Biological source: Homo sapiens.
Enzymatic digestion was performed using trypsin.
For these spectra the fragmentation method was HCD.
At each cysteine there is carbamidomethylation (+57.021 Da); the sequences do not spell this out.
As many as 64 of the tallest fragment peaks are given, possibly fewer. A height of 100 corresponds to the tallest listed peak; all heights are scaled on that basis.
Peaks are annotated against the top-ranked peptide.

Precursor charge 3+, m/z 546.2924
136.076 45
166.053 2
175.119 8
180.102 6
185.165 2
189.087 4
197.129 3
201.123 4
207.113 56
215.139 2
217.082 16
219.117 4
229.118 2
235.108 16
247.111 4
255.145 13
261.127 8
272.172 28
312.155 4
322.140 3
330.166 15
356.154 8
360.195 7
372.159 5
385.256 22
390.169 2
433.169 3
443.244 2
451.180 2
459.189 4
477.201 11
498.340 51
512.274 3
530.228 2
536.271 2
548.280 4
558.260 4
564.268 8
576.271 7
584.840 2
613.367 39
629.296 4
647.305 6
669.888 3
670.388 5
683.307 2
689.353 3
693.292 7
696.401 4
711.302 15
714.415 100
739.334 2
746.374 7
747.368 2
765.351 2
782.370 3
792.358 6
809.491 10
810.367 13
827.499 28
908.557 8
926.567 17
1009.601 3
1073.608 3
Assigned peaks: 175.119 [y1] | 272.172 [y2] | 385.256 [y3] | 498.340 [y4] | 613.367 [y5] | 714.415 [y6] | 827.499 [y7] | 926.567 [y8] | 1073.608 [y9] | 235.108 [b2] | 322.140 [b3] | 451.180 [b4] | 564.268 [b5] | 711.302 [b6] | 810.367 [b7] | 255.145 [y2-17] | 696.401 [y6-18] | 809.491 [y7-18] | 908.557 [y8-18] | 1009.601 [y9-64] | 584.840 [y10-18(2+)] | 433.169 [b4-18] | 647.305 [b6-64] | 693.292 [b6-18] | 746.374 [b7-64] | 792.358 [b7-18] | 207.113 [a2] | 536.271 [a5] | 683.307 [a6] | 782.370 [a7] | 189.087 [internal SE-28] | 197.129 [internal LT-18] | 201.123 [internal DL-28] | 215.139 [internal LT] | 217.082 [internal SE] | 219.117 [internal M(+15.99)V-28] | 229.118 [internal DL] | 247.111 [internal M(+15.99)V] | 261.127 [internal LM(+15.99)] | 312.155 [internal SEL-18] | 330.166 [internal SEL] | 360.195 [internal LM(+15.99)V] | 372.159 [internal ELM(+15.99)-18] | 390.169 [internal ELM(+15.99)] | 477.201 [internal SELM(+15.99)] | 136.076 [immonium Y]
Peptide call: AYSELM(+15.99)VLTDLLPR
Chance of being right: 99%
Modifications: oxidation on M6
Formula: C73H121N17O23S
Precursor error: +0.7 ppm
Matched intensity: 91%
Cleavages seen: 12 of 13
Protein's organism: Homo sapiens
Neutral mass: 1635.855 Da
Order taken from the database: A1-Y2